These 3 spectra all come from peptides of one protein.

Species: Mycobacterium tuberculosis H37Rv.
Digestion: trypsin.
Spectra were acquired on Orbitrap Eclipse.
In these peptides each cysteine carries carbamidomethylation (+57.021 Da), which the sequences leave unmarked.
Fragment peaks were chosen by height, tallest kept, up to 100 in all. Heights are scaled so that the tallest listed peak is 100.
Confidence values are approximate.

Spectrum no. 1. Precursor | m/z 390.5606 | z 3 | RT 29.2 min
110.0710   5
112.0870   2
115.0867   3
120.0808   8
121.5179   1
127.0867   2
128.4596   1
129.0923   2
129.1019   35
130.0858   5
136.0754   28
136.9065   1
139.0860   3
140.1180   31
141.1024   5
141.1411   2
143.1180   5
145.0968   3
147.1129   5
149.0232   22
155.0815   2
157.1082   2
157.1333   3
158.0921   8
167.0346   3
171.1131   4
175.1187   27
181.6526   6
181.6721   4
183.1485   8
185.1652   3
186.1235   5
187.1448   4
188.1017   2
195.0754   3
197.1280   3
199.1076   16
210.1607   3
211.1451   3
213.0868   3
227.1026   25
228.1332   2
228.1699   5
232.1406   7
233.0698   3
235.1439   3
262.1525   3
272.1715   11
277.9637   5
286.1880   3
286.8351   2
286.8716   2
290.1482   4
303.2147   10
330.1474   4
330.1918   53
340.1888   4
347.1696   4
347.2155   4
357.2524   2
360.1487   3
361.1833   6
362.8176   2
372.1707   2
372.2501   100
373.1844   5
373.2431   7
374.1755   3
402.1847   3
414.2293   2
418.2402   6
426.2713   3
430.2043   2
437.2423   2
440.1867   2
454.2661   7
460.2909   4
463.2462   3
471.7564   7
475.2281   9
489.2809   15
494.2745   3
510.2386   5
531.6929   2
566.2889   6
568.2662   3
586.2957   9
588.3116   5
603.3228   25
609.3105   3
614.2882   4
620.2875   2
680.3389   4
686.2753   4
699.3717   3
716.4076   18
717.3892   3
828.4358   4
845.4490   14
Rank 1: KVPEINADRK (secure)
What each peak is:
112.09,immonium R-NH3
129.10,y1-H2O+
130.09,y1-NH3+
147.11,y1+
210.16,b2-H2O+
211.15,b2-NH3+
228.17,b2+
286.19,y2-NH3+
303.21,y2+
418.24,y3+
426.27,a4+
437.24,b4-NH3+
454.27,b4+
463.25,y8-NH3++
471.76,y8++
489.28,y4+
586.30,y5-NH3+
603.32,y5+
699.37,y6-NH3+
716.41,y6+
845.45,y7+

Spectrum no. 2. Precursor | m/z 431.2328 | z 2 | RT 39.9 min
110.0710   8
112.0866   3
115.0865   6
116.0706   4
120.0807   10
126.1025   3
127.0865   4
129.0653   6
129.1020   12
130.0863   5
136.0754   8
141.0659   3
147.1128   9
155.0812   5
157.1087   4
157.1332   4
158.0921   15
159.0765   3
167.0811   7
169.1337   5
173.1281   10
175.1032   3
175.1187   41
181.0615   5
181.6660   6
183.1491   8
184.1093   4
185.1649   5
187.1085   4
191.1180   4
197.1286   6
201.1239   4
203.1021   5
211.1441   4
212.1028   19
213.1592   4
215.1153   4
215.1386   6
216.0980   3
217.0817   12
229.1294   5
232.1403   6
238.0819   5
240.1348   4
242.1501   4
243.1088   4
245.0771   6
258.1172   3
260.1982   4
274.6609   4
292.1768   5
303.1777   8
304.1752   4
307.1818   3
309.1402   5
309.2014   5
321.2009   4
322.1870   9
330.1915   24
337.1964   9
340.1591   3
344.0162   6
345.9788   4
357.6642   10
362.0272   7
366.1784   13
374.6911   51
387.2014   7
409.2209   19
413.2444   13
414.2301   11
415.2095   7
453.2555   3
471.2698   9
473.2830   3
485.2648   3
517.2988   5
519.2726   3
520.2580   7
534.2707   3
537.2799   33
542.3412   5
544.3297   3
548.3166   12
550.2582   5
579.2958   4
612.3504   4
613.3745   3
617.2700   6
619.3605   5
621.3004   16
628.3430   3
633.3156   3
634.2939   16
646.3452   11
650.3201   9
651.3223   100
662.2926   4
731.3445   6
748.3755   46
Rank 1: LPNQSFR (secure)
What each peak is:
112.09,immonium R-NH3
120.08,immonium F
157.11,y1-H2O+
158.09,y1-NH3+
175.12,y1+
183.15,a2+
184.11,internal PN-CO
211.14,b2+
212.10,internal PN
215.12,internal NQ-CO
216.10,internal QS
243.11,internal NQ
304.18,y2-H2O+
322.19,y2+
340.16,internal PNQ
366.18,y6-NH3++
374.69,y6++
409.22,y3+
519.27,y4-H2O+
520.26,y4-NH3+
537.28,y4+
633.32,y5-H2O+
634.29,y5-NH3+
651.32,y5+
731.34,y6-NH3+
748.38,y6+

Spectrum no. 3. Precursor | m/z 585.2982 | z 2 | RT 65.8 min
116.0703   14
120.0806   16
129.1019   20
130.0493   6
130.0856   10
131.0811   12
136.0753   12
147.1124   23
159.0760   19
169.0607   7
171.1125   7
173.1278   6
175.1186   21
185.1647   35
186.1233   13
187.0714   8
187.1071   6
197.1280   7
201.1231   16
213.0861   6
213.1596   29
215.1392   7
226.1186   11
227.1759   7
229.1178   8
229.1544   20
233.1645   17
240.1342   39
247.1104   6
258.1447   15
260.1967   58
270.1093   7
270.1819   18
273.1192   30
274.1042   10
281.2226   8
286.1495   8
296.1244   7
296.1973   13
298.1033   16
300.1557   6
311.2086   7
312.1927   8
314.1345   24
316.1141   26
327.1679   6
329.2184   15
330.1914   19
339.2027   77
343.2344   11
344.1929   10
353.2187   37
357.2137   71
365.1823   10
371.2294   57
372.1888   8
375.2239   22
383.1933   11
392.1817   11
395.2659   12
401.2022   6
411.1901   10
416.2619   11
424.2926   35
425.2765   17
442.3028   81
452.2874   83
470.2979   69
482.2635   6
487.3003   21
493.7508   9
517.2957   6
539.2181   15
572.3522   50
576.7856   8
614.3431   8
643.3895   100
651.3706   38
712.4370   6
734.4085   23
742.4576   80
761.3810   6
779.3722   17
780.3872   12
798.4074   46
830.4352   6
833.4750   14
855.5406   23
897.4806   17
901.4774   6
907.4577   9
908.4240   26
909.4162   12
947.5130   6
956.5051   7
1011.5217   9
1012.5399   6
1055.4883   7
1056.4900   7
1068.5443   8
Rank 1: TGNVM[Oxidation]YLDIK (secure)
What each peak is:
129.10,y1-H2O+
130.09,y1-NH3+
131.08,a2+
136.08,immonium Y
147.11,y1+
159.08,b2+
260.20,y2+
273.12,b3+
344.19,a4+
357.21,y3-H2O+
372.19,b4+
375.22,y3+
392.18,internal YLD
470.30,y4-H2O+
539.22,internal M[Oxidation]YLD
576.79,precursor-NH3++
651.37,y5+
734.41,y6-CH4SO+
780.39,y6-H2O+
798.41,y6+
833.48,y7-CH4SO+
897.48,y7+
1011.52,y8+
1068.54,y9+
Another precursor seems to contribute: EGEIVAGVIQR, charge 2, m/z 585.83; its peaks: y1+ 175.12, b2+ 187.07, b3+ 316.11, y3+ 416.26, y5+ 572.35, y6+ 643.39, y7+ 742.46, y8+ 855.54

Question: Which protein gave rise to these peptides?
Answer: ESX-1 secretion system protein EccCa1 (eccCa1, P9WNB3).

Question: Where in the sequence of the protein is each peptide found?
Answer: KVPEINADRK (94-103), LPNQSFR (366-372), TGNVMYLDIK (455-464).

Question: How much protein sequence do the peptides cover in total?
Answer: 4% of the sequence (27 out of 747 residues).